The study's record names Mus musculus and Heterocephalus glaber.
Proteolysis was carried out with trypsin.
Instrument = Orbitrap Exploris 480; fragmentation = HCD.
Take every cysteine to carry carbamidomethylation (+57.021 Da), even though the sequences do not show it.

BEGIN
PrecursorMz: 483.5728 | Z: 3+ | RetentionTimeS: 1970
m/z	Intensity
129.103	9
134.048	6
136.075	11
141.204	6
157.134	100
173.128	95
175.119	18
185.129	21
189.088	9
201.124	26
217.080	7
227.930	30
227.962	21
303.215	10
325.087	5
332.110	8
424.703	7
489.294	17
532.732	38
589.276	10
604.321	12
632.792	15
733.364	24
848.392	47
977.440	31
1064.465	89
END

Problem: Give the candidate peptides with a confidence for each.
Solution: {"AISLSEDEDWKR": 0.99}

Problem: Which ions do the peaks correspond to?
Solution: 157.134: a2 | 173.128: int IS-CO | 175.119: y1 | 185.129: b2 | 189.088: int SE-CO | 201.124: int IS | 217.080: int SE | 303.215: y2 | 332.110: int SED | 424.703: y6++ | 489.294: y3 | 532.732: y8++ | 589.276: y9++ | 604.321: y4 | 632.792: y10++ | 733.364: y5 | 848.392: y6 | 977.440: y7 | 1064.465: y8

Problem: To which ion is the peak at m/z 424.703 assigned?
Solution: Peak m/z 424.703 -> y6++: the last 6 residues (DEDWKR), charge 2+.

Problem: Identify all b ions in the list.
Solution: b2.

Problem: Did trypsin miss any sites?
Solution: Yes; the enzyme missed 1, after K11.

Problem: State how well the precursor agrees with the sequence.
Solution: Since the calculated m/z is 483.5721, the error works out to +1.5 ppm.